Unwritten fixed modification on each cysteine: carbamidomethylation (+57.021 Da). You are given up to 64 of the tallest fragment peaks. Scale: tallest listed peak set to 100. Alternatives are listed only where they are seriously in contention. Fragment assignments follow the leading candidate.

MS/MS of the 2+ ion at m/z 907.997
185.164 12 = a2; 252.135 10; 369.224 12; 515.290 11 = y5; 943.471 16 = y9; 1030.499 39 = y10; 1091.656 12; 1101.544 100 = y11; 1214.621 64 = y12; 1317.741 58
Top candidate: VLSTSLIASGANWGPSVR - 0.90
PTMs: none
Protein match: Oxidoreductase (RAM_47140, A0A9R0UGC0)
Residues: 148-165
Taxon: Amycolatopsis mediterranei
Order taken from the database: V1-L6, G10-W13, G14-R18

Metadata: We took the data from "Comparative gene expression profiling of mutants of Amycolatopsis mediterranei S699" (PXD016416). Species sampled: Amycolatopsis mediterranei S699. Digest: trypsin. Instrument: Q Exactive.